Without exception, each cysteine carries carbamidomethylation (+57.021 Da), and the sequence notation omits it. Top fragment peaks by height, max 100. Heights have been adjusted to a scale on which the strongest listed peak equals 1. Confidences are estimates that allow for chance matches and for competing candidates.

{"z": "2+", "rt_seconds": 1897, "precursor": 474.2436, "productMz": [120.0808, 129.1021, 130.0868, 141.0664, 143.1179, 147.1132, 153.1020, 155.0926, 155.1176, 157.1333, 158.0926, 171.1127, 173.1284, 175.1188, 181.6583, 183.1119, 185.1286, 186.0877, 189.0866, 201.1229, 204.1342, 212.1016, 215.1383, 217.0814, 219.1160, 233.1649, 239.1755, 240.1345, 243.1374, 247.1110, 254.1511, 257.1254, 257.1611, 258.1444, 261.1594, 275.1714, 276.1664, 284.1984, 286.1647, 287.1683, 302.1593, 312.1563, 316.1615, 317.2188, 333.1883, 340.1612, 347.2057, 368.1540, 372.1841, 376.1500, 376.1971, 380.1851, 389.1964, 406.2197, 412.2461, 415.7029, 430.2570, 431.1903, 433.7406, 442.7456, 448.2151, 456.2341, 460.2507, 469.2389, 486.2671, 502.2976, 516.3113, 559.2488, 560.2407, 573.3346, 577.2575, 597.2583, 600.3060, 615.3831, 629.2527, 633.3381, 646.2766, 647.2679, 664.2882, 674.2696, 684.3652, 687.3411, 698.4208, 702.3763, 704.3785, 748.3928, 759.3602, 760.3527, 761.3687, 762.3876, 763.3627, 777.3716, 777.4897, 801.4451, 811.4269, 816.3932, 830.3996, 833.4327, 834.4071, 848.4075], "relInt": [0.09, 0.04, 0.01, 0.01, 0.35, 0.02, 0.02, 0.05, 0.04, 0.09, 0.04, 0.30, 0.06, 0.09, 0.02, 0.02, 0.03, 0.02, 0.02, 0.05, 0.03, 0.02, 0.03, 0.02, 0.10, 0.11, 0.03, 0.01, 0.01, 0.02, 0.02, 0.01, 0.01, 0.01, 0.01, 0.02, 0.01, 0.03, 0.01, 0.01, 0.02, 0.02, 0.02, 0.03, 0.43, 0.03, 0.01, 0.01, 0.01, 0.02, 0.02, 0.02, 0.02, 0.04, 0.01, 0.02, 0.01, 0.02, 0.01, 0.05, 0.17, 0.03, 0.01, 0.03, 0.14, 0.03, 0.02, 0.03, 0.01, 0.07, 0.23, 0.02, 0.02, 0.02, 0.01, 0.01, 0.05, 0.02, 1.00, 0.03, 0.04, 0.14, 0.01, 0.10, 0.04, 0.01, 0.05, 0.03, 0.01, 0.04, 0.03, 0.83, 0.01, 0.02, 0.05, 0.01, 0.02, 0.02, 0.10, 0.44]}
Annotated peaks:
  175.1188 y1 +R
  276.1664 y2 +T
  333.1883 y3 +G
  448.2151 y4 +D
  577.2575 y5 +E
  664.2882 y6 +S
  777.3716 y7 +L
  848.4075 y8 +A
  171.1127 b2 +VA
  284.1984 b3 +L
  158.0926 y1-NH3
  316.1615 y3-NH3
  431.1903 y4-NH3
  559.2488 y5-H2O
  646.2766 y6-H2O
  647.2679 y6-NH3
  759.3602 y7-H2O
  760.3527 y7-NH3
  380.1851 y7-H2O 2+
  830.3996 y8-H2O
  415.7029 y8-H2O 2+
  153.1020 b2-H2O
  143.1179 a2
  157.1333 int AL-CO
  173.1284 int LS-CO
  183.1119 int LS-H2O
  185.1286 int AL
  189.0866 int SE-CO
  201.1229 int LS
  217.0814 int SE
Matches:
#1 VALSEDGTR | 0.99
PTMs: none
Chemical formula: C38H66N12O16
Calculated mass: 946.4720 Da
Bonds covered: 8 of 8
Protein: Possible nitrogen fixation related protein (Rv1465, O53156)
Protein positions: 48-56
Protein's organism: Mycobacterium tuberculosis
Measured neutral mass: 946.473 Da
Stretches of unproven order: none
Looks chimeric with: M(ox)VEAGQLGK (2+), giving y1 147.1132, y2 204.1342, b2 247.1110, y3 317.2188, y5 502.2976, y6 573.3346, y7 702.3763, y8 801.4451

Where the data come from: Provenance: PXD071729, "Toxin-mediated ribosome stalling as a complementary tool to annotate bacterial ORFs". Sample species: Mycobacterium tuberculosis H37Rv. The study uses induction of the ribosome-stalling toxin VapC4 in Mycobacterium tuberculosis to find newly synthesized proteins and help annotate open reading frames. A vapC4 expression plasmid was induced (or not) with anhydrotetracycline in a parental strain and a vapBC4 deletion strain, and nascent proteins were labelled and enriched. Digestion was done with trypsin. Instrument for these spectra: Orbitrap Eclipse.